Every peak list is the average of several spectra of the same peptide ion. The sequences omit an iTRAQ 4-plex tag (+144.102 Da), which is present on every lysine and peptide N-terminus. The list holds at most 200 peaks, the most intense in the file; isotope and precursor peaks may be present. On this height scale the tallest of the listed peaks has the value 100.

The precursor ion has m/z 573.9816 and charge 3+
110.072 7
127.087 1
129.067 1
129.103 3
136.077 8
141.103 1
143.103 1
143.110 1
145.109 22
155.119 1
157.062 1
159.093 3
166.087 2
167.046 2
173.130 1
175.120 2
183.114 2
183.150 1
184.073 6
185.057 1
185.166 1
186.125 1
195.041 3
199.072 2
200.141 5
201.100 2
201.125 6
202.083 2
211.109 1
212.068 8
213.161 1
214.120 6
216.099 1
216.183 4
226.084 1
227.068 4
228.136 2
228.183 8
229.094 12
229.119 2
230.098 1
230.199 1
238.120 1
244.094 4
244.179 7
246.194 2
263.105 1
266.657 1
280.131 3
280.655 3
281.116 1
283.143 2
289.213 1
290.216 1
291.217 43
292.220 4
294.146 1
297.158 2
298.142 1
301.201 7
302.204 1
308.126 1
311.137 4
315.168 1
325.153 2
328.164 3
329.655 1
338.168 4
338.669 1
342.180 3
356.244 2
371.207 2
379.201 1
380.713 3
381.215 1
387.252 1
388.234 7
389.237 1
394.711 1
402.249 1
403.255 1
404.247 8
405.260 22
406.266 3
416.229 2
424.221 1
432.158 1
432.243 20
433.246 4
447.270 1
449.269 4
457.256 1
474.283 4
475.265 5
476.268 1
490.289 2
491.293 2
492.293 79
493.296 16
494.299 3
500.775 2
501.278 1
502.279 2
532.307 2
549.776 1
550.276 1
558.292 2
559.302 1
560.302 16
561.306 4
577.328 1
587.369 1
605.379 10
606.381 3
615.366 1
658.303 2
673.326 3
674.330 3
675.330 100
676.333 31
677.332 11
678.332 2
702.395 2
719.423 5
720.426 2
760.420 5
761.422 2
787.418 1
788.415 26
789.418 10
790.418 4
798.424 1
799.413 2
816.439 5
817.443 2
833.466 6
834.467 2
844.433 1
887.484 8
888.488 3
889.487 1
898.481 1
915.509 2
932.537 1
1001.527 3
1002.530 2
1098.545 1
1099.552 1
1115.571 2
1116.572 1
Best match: VGMQDIVNNISNK [almost certain]
Chemical formula: C67[13C]6H126N20[15N]2O23S
Cleavages seen: 12 of 12
What each peak is:
145.109	whole tag
173.130	internal IS-28
183.114	internal IS-18
184.073	internal SN-18
185.166	internal IV-28
186.125	internal VN-28
200.141	internal NI-28
201.100	internal NN-28
201.125	internal IS
202.083	internal SN
213.161	internal IV
214.120	internal VN
216.099	internal QD-28
216.183	a1
228.136	internal NI
229.094	internal NN
229.119	internal DI
230.098	internal NN isotope
244.094	internal QD
244.179	b1
291.217	y1
292.220	y1 isotope
297.158	internal NIS-18
301.201	b2
302.204	b2 isotope
315.168	internal NIS
328.164	internal VNN
342.180	internal NNI
387.252	y2-18
388.234	y2-17
389.237	y2-17 isotope
404.247	a3
405.260	y2
406.266	y2 isotope
432.158	internal GMQD
432.243	b3
433.246	b3 isotope
474.283	y3-18
475.265	y3-17
476.268	y3-17 isotope
492.293	y3
493.296	y3 isotope
494.299	y3 2nd isotope
532.307	a4
560.302	b4
561.306	b4 isotope
587.369	y4-18
605.379	y4
606.381	y4 isotope
658.303	b5-17
675.330	b5
676.333	b5 isotope
677.332	b5 2nd isotope
678.332	b5 3rd isotope
702.395	y5-17
719.423	y5
720.426	y5 isotope
760.420	a6
761.422	a6 isotope
788.415	b6
789.418	b6 isotope
790.418	b6 2nd isotope
816.439	y6-17
817.443	y6-17 isotope
833.466	y6
834.467	y6 isotope
887.484	b7
888.488	b7 isotope
889.487	b7 2nd isotope
915.509	y7-17
932.537	y7
1001.527	b8
1002.530	b8 isotope
1098.545	b9-17
1099.552	b9-17 isotope
1115.571	b9
1116.572	b9 isotope

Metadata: This sample is of Plasmodium falciparum origin. Fragmentation used: HCD.